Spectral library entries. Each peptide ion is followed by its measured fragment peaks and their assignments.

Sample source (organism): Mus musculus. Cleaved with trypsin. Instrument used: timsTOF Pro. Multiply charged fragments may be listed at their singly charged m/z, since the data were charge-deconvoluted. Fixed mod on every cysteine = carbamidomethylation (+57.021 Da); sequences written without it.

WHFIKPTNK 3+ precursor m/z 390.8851
224.119 | 91; 257.139 | 144; 261.152 | 119 (y2); 263.127 | 95; 279.122 | 116; 285.133 | 159; 295.142 | 158; 301.127 | 106; 313.147 | 102 (internal-PTN); 324.144 | 999 (b2);
333.191 | 192; 344.188 | 243 (y3-H2O); 362.201 | 245 (y3); 372.187 | 147; 377.189 | 123; 380.208 | 290; 398.219 | 195 (internal-HFI); 411.244 | 159; 426.192 | 293; 430.171 | 101;
441.244 | 199 (y4-H2O); 442.231 | 116 (y4-NH3); 460.255 | 215; 471.213 | 996 (b3); 512.272 | 101; 529.245 | 101; 537.272 | 95; 539.272 | 534; 555.280 | 163; 567.268 | 308;
578.308 | 96; 587.344 | 296 (y5); 617.318 | 95; 684.331 | 229; 695.383 | 162; 847.501 | 81 (y7); 917.499 | 663; 984.555 | 326 (y8); 1116.549 | 142; 2104.318 | 87
Match probability: 99%